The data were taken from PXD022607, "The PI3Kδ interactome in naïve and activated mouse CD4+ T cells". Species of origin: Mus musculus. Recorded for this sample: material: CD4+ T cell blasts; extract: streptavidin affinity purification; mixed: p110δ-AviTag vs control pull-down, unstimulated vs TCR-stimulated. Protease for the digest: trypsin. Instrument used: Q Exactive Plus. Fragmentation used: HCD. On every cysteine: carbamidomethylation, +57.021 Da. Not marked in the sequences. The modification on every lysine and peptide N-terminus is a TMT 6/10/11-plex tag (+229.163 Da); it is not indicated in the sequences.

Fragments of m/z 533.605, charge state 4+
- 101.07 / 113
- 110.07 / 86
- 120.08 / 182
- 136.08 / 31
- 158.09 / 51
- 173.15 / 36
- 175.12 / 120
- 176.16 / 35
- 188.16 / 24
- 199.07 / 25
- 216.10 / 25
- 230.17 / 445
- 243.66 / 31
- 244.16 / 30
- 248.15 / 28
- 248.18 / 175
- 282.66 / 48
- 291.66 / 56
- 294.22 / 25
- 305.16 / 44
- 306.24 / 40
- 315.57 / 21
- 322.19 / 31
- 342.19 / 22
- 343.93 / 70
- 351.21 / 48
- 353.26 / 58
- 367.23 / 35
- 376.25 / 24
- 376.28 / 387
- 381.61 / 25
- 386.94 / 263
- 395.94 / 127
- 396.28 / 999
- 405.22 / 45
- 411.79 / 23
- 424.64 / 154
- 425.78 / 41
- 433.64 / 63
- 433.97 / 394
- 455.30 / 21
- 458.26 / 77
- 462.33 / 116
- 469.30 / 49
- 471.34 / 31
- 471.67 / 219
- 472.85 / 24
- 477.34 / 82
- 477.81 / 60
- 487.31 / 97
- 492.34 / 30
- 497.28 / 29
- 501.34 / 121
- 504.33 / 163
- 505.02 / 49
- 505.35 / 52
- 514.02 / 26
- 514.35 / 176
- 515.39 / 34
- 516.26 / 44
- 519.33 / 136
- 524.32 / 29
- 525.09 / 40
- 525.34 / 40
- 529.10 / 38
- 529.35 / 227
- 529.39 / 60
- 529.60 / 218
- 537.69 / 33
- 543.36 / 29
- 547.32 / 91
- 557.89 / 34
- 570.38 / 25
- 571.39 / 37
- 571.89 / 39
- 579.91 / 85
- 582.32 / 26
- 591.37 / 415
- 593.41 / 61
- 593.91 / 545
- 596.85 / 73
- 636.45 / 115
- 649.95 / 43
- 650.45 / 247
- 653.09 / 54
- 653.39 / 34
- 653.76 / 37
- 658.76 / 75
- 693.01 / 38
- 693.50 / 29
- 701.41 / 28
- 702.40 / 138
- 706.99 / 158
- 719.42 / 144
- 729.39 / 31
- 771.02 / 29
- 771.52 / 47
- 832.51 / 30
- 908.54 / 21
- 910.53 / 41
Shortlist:
- KKLEIIQSQK, high, 99%
Molecular formula: C86[13C]16H179N19[15N]4O24 | Calculated mass: 2130.3912 Da | Matched intensity: 59% | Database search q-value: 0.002 | From protein: Tyrosine-protein phosphatase non-receptor type 6 (Ptpn6, P29351) | Organism: Mus musculus | Neutral mass: 2130.391 Da
Interpreted peaks: b4^3+ 396.28; b4^2+ 593.91; whole tag 230.17; y3 591.37; b5^3+ 433.97; y1 376.28; b5^2+ 650.45; precursor-NH3^4+ 529.35; b6^3+ 471.67; precursor-NH3^4+ M+1 529.60; b7^3+ 514.35; y2 504.33; b6^2+ 706.99; y4 719.42; y4-NH3 702.40; imm. Q 101.07; y2-NH3 487.31; b3^2+ 529.39; b3^3+ 353.26; internal-LEII 469.30; y4-H2O^2+ 351.21; b7^2+ M+1 771.52; precursor-H2O^4+ 529.10; y2-NH3^2+ 244.16; y5 832.51; b8^3+ 543.36; b7^2+ 771.02; y4-H2O 701.41; b1^2+ 294.22; internal-QS 216.10; b2^2+ 472.85; b2^3+ 315.57